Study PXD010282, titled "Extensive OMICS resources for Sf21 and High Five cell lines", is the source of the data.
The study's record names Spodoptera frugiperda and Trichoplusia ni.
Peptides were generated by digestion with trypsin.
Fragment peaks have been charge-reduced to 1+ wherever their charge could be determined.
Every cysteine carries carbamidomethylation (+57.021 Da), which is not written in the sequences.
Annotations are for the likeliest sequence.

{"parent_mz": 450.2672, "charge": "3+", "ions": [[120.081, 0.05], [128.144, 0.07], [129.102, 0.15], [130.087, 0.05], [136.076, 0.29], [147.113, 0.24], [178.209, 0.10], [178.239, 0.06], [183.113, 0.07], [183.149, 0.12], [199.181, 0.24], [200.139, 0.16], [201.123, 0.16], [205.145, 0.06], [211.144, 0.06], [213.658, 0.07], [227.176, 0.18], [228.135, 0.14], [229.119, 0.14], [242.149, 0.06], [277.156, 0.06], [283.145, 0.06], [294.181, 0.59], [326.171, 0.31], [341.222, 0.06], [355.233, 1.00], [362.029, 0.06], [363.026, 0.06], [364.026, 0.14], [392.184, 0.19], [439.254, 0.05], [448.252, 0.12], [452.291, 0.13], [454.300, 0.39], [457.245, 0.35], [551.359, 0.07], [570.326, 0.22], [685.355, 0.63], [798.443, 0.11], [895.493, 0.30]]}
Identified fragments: {"120.08": "immonium F", "129.10": "y_1-H2O", "130.09": "y_1-NH3", "136.08": "immonium Y", "147.11": "y_1", "183.15": "internal-PL-CO", "199.18": "a_2", "200.14": "internal-QV-CO", "201.12": "internal-LD-CO", "211.14": "internal-PL", "227.18": "b_2", "228.14": "internal-QV", "229.12": "internal-LD", "242.15": "internal-IQ", "277.16": "y_2-NH3", "294.18": "y_2", "326.17": "internal-PLD", "355.23": "b_3", "392.18": "internal-DLY", "439.25": "internal-PLDL", "448.25": "y_7++", "454.30": "b_4", "457.25": "y_3", "551.36": "b_5", "570.33": "y_4", "685.36": "y_5", "798.44": "y_6", "895.49": "y_7"}
Shortlist: {"IIQVPLDLYFK": 0.99}
Modified residues: none; Calculated monoisotopic mass: 1347.7802 Da; Precursor error: -0.3 ppm; Matched intensity: 87%; Bond coverage: 9 of 10; Order not fixed by the main ion series: none